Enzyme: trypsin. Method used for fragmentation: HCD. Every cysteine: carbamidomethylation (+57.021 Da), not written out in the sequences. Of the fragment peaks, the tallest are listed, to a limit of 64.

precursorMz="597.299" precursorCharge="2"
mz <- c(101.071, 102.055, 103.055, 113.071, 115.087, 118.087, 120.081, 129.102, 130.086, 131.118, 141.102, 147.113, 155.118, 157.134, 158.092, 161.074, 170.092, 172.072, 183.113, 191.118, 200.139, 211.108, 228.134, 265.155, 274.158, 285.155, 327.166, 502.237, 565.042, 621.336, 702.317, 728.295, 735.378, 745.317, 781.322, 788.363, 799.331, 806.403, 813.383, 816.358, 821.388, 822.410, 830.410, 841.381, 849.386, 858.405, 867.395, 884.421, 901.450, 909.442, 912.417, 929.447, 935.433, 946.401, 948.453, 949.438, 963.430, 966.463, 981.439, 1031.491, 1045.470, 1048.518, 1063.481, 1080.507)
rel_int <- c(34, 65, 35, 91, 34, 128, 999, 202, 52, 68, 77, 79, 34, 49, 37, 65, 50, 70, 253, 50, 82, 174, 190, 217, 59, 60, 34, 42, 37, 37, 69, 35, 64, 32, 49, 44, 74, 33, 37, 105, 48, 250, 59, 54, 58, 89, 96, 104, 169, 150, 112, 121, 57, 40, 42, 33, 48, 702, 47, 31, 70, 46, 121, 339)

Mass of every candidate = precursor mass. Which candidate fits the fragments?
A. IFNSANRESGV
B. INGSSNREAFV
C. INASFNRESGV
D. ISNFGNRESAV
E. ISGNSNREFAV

Result: B, INGSSNREAFV.

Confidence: 0.99
Annotation: 102.055 = immonium E | 118.087 = y1 | 120.081 = immonium F | 172.072 = internal NG | 200.139 = a2 | 211.108 = b2-NH3 | 228.134 = b2 | 265.155 = y2 | 285.155 = b3 | 621.336 = y5 | 735.378 = y6 | 822.410 = y7 | 830.410 = a8 | 841.381 = b8-NH3 | 858.405 = b8 | 901.450 = a9 | 909.442 = y8 | 912.417 = b9-NH3 | 929.447 = b9 | 948.453 = y9-H2O | 949.438 = y9-NH3 | 966.463 = y9 | 1063.481 = y10-NH3 | 1080.507 = y10